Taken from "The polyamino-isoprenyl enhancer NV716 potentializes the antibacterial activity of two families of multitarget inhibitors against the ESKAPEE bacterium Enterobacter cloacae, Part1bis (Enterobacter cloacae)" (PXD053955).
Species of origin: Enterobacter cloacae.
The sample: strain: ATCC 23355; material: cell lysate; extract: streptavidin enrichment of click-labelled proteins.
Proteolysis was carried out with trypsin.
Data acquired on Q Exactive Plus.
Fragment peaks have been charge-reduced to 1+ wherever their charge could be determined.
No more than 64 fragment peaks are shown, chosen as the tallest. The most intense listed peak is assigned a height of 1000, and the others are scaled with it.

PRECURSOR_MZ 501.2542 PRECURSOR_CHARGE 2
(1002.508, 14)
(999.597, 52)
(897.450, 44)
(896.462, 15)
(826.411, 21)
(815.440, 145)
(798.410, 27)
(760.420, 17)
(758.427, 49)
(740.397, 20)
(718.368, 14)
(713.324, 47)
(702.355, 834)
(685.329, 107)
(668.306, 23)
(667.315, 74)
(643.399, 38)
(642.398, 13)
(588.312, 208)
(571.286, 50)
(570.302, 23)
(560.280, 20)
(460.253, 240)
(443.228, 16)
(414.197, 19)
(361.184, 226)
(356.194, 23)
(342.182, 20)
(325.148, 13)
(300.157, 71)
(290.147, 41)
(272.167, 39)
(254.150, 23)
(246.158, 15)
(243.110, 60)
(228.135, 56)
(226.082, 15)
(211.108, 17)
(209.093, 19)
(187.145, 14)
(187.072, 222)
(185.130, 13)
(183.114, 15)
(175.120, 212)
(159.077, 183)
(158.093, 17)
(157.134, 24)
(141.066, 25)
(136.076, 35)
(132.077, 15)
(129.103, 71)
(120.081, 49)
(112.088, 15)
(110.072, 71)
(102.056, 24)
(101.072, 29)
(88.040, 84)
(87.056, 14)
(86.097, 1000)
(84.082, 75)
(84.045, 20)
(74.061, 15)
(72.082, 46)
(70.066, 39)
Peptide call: DAINQVADR
How sure: very strong, 99%
Modified residues: none
Share of listed intensity explained: 79%
Bond coverage: 7 of 8
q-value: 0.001
Precursor neutral mass: 1000.494 Da
Peak assignments: [(175.12, "y1"), (290.15, "y2"), (361.18, "y3"), (460.25, "y4"), (588.31, "y5"), (702.36, "y6"), (815.44, "y7"), (187.07, "b2"), (300.16, "b3"), (414.20, "b4"), (158.09, "y1-NH3"), (443.23, "y4-NH3"), (570.30, "y5-H2O"), (571.29, "y5-NH3"), (685.33, "y6-NH3"), (798.41, "y7-NH3"), (88.04, "a1"), (159.08, "a2"), (157.13, "int(AI-CO)"), (185.13, "int(AI)"), (228.14, "int(IN)"), (243.11, "int(NQ)"), (356.19, "int(INQ)"), (72.08, "V immonium"), (84.05, "Q-NH3 immonium"), (86.10, "L/I immonium"), (87.06, "N immonium"), (101.07, "Q immonium"), (112.09, "R-NH3 immonium")]